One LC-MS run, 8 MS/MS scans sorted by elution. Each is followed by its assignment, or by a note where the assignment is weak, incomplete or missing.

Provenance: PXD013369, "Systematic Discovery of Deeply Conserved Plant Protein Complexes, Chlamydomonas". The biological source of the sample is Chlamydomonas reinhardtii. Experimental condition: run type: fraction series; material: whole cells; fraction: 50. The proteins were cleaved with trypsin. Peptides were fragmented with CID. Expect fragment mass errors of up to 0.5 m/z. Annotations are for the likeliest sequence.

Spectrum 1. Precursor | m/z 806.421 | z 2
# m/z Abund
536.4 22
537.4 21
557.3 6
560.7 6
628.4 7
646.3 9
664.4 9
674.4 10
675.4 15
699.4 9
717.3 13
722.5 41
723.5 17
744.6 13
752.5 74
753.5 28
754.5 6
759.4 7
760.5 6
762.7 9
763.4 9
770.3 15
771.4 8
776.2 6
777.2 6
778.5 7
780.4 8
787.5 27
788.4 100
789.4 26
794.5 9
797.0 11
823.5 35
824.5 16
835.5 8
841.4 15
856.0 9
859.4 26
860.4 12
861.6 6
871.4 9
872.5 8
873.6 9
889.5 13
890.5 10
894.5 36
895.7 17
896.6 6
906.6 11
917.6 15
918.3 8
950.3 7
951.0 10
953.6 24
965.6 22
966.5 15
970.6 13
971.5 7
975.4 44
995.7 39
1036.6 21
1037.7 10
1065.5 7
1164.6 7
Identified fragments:
752.5 y(8)
823.5 y(9) +A
894.5 y(10) +A
965.6 y(11) +A
1036.6 y(12) +A
762.7 y(17)^2
646.3 b(7)
717.3 b(8) +A
788.4 b(9) +A
859.4 b(10) +A
557.3 b(6)-18
628.4 b(7)-18
699.4 b(8)-18
770.3 b(9)-18
841.4 b(10)-18
797.0 p-18^2
753.5 y(8) M+1
771.4 b(9)-18 M+1
789.4 b(9) M+1
824.5 y(9) M+1
860.4 b(10) M+1
895.7 y(10) M+1
966.5 y(11) M+1
1037.7 y(12) M+1
Sequence: SPFDGAAAAAPAGPLAAR via the M+1 peak
Confidence: 90%
Theoretical neutral mass: 1609.8213 Da
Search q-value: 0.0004
Source protein: Uncharacterized protein (CHLRE_12g522000v5, A0A2K3D457)
Precursor neutral mass: 1610.827 Da (M+1 peak)
Residues the ladder does not order: P2-A6, P11-R18

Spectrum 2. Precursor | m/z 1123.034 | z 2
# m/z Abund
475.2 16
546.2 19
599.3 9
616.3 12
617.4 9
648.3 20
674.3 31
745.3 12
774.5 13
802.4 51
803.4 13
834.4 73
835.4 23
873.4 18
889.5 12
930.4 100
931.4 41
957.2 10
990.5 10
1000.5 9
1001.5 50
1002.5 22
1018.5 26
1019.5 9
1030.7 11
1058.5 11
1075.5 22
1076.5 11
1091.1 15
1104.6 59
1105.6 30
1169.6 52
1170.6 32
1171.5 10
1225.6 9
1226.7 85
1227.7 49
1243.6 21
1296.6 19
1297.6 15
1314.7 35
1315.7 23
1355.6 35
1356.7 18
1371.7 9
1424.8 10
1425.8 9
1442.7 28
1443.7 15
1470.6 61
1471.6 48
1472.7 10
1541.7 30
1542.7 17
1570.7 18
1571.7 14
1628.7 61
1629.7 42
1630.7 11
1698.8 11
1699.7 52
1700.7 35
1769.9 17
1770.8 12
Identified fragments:
475.2 y(5)
546.2 y(6) +A
674.3 y(8) +GA
745.3 y(9) +A
802.4 y(10) +G
873.4 y(11) +A
930.4 y(12) +G
1001.5 y(13) +A
1169.6 y(15) +PA
1226.7 y(16) +G
1355.6 y(17) +E
1470.6 y(18) +D
1541.7 y(19) +A
1628.7 y(20) +S
1699.7 y(21) +A
957.2 y(23)^2 +NV
1030.7 y(24)^2 +F
616.3 b(6)
774.5 b(8) +SA
889.5 b(9) +D
1018.5 b(10) +E
1075.5 b(11) +G
1243.6 b(13) +PA
1314.7 b(14) +A
1371.7 b(15) +G
1442.7 b(16) +A
1570.7 b(18) +GA
1698.8 b(20) +GA
1769.9 b(21) +A
1000.5 b(10)-18
1058.5 b(11)-17
1225.6 b(13)-18
1296.6 b(14)-18
1424.8 b(16)-18
990.5 a(10)
599.3 b(6)-17 or y(7)-18
803.4 y(10) M+1
931.4 y(12) M+1
1002.5 y(13) M+1
1019.5 b(10) M+1
1076.5 b(11) M+1
1170.6 y(15) M+1
1227.7 y(16) M+1
1315.7 b(14) M+1
1356.7 y(17) M+1
1425.8 b(16)-18 M+1
1443.7 b(16) M+1
1471.6 y(18) M+1
1542.7 y(19) M+1
1571.7 b(18) M+1
1629.7 y(20) M+1
1700.7 y(21) M+1
1770.8 b(21) M+1
Sequence: ALFNVASADEGPAAGAGAGAAGGEGR via the M+1 peak
Confidence: 99%
Theoretical neutral mass: 2243.0567 Da
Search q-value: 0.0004
Source protein: Uncharacterized protein (CHLRE_12g559300v5, A0A2K3D5L1)
Precursor neutral mass: 2244.053 Da (M+1 peak)
Residues the ladder does not order: A1-L2, N4-V5, P12-A13, G19-A20, G22-R26

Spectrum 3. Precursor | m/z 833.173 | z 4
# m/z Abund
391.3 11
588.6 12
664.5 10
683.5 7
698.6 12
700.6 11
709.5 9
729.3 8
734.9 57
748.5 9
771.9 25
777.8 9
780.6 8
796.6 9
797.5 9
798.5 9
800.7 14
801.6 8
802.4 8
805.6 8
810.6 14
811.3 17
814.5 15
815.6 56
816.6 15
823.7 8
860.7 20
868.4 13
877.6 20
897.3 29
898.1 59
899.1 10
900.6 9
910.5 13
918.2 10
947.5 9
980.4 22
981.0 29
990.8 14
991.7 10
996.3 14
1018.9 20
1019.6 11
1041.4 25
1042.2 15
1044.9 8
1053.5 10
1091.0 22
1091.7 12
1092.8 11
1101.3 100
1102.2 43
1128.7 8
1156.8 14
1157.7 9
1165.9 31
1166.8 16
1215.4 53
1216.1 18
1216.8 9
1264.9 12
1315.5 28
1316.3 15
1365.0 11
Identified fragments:
1101.3 y(18)^2
734.9 y(18)^3
1165.9 y(19)^2 +E
1215.4 y(20)^2 +V
877.6 y(22)^3 +TV
391.3 b(3) +FKD
700.6 b(6) +PIV
900.6 b(8) +TV
1128.7 b(10) +VE
683.5 b(6)-17
588.6 y(14)^3 or y(9)^2
Sequence: FKDPIVTVVEPINN[Deamidated]YHSAEPYHQQYLAR
Confidence: 30%
Alternative assignments: FKDPIVTVVEPIN[Deamidated]NYHSAEPYHQQYLAR, probability 25%; FKDPIVTVVEPINNYHSAEPYHQ[Deamidated]QYLAR, probability 15%; FKDPIVTVVEPINNYHSAEPYHQQ[Deamidated]YLAR, probability 10%; another sequence or form, probability 20%
Precursor neutral mass: 3328.663 Da

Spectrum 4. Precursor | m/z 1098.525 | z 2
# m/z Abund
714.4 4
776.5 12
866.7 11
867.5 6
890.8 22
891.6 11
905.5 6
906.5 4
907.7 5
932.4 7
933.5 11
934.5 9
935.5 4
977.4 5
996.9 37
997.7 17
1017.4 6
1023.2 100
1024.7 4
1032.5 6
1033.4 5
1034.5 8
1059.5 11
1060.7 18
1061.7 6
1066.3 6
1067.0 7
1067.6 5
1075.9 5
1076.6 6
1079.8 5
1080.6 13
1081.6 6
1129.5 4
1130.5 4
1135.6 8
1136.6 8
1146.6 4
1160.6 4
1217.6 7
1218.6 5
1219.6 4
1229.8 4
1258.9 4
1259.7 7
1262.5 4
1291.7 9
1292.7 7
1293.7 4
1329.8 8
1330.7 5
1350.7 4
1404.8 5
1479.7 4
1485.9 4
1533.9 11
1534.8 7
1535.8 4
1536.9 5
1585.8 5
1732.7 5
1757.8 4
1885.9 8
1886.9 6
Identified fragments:
1536.9 y(15)
890.8 y(17)^2 +ML
996.9 y(19)^2 +PD
1059.5 b(9)
1585.8 b(15)
1757.8 b(17) +TA
1885.9 b(19) +GA
1886.9 b(19) M+1
Sequence: AMPDMLMIRPAGGN[Deamidated]ETAGAYK via the M+1 peak
Confidence: 75%
Alternative assignments: another sequence or form, probability 25%
Precursor neutral mass: 2195.035 Da (M+1 peak)

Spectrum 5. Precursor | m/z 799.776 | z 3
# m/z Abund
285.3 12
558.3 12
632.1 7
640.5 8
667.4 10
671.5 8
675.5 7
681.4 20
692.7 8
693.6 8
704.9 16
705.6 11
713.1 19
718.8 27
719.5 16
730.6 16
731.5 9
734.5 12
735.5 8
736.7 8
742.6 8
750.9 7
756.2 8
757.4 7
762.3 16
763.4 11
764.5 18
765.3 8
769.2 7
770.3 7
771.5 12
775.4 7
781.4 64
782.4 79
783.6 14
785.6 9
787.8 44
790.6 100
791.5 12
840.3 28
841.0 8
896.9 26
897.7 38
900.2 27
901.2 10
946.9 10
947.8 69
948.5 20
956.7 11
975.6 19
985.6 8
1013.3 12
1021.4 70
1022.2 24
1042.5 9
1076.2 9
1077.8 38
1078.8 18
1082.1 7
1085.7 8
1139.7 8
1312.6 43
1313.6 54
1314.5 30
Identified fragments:
734.5 y(6)
704.9 y(13)^2
762.3 y(14)^2 +N
790.6 y(15)^2 +G
840.3 y(16)^2 +V
896.9 y(17)^2 +N
947.8 y(18)^2 +T
632.1 y(18)^3
1021.4 y(19)^2 +F
681.4 y(19)^3
1077.8 y(20)^2 +I
1085.7 b(10) or y(10)-18
Sequence: EIIFTNVGNPHALGAKPLTFTR via the M+1 peak
Confidence: 90%
Theoretical neutral mass: 2395.3012 Da
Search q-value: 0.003
Precursor neutral mass: 2396.306 Da (M+1 peak)
Residues the ladder does not order: E1-I2, P10-K16, P17-R22

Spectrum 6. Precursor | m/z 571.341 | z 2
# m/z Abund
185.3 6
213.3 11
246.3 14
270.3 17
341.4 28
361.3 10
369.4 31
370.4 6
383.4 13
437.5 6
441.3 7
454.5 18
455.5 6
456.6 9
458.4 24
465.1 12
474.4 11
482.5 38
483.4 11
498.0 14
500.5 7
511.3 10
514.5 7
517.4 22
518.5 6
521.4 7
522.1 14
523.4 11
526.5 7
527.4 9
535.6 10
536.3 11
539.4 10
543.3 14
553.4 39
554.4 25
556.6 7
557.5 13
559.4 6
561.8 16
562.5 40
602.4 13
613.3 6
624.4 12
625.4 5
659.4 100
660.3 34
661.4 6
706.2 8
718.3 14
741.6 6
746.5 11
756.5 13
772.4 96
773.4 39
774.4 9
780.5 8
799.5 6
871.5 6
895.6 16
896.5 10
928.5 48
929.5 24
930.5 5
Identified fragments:
246.3 y(2) +AR
361.3 y(3) +D
474.4 y(4) +L
602.4 y(5) +Q
659.4 y(6) +G
772.4 y(7) +L
871.5 y(8) +V
928.5 y(9) +G
465.1 y(9)^2
213.3 b(2) +VL
270.3 b(3) +G
369.4 b(4) +V
482.5 b(5) +L
539.4 b(6) +G
780.5 b(8) +QL
895.6 b(9) +D
185.3 a(2)
341.4 a(4)
561.8 p-18^2
370.4 b(4) M+1
483.4 b(5) M+1
660.3 y(6) M+1
773.4 y(7) M+1
896.5 b(9) M+1
929.5 y(9) M+1
Sequence: VLGVLGQLDAR via the M+1 peak
Confidence: 99%
Theoretical neutral mass: 1139.6663 Da
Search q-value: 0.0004
Source protein: type I protein arginine methyltransferase (CHLRE_02g141626v5, A0A2K3E4A6)
Precursor neutral mass: 1140.667 Da (M+1 peak)
Residues the ladder does not order: V1-L2, A10-R11

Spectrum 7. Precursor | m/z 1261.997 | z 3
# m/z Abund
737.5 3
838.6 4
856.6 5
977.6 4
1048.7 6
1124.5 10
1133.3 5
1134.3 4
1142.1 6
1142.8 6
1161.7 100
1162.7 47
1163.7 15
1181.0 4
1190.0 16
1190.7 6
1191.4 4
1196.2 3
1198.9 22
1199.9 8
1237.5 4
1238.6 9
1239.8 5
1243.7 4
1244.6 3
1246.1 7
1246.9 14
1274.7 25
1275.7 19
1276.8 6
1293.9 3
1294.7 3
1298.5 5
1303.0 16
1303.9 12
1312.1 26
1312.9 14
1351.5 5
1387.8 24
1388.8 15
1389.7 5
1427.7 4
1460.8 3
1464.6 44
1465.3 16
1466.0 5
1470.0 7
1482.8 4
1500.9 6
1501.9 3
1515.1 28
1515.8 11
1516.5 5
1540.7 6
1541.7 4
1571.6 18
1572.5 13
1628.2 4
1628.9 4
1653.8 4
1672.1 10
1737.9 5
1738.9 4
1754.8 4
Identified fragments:
1161.7 y(11)
1274.7 y(12) +L
1387.8 y(13) +I
1500.9 y(14) +I
1464.6 y(26)^2
1515.1 y(27)^2 +T
1571.6 y(28)^2 +L
1672.1 y(30)^2 +SI
856.6 b(8)
1238.6 b(11) +PER
1198.9 b(21)^2
1312.1 b(23)^2 +IL
737.5 b(7)-18
838.6 b(8)-18
1246.9 b(22)-18^2
1162.7 y(11) M+1
1239.8 b(11) M+1
1275.7 y(12) M+1
1388.8 y(13) M+1
1501.9 y(14) M+1
Sequence: SLQISILTPERPFWN[Deamidated]GQADEIILPTETGEMGVLK
Confidence: 65%
Alternative assignments: SLQISILTPERPFWNGQADEIILPTETGEMGVLK via the M+1 peak, probability 20%; another sequence or form, probability 15%
Source protein: ATP synthase epsilon chain, chloroplastic (atpE, P07891)
Precursor neutral mass: 3782.969 Da

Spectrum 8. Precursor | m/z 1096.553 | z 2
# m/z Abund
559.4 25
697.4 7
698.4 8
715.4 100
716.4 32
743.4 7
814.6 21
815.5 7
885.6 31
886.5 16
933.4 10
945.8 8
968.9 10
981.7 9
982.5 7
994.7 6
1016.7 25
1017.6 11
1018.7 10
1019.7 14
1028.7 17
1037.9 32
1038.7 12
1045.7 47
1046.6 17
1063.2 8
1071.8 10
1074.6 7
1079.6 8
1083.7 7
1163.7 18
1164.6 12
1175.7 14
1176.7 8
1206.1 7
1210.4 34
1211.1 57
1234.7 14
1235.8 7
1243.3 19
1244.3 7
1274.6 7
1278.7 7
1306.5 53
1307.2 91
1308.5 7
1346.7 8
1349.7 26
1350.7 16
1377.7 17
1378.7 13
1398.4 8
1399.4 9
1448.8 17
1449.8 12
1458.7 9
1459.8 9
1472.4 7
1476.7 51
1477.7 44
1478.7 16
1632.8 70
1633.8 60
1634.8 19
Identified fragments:
559.4 y(5)
715.4 y(6) +R
814.6 y(7) +V
885.6 y(8) +A
1016.7 y(9) +M
1163.7 y(10) +F
1234.7 y(11) +A
1349.7 y(12) +D
1448.8 y(13) +V
743.4 b(7)
1175.7 b(11)
1377.7 b(13) +MA
1476.7 b(14) +V
1632.8 b(15) +R
697.4 y(6)-18
698.4 y(6)-17
1458.7 b(14)-18
1278.7 a(12)
716.4 y(6) M+1
815.5 y(7) M+1
886.5 y(8) M+1
1017.6 y(9) M+1
1164.6 y(10) M+1
1176.7 b(11) M+1
1235.8 y(11) M+1
1350.7 y(12) M+1
1378.7 b(13) M+1
1449.8 y(13) M+1
1477.7 b(14) M+1
1633.8 b(15) M+1
Sequence: AQVTDEVVDAFMAVRPMNVV via the M+1 peak
Confidence: 99%
Theoretical neutral mass: 2190.0813 Da
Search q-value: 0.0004
Source protein: Tryptophan--tRNA ligase, cytoplasmic (CHLRE_12g522350v5, A8J5U1)
Precursor neutral mass: 2191.091 Da (M+1 peak)
Residues the ladder does not order: A1-V7, P16-V20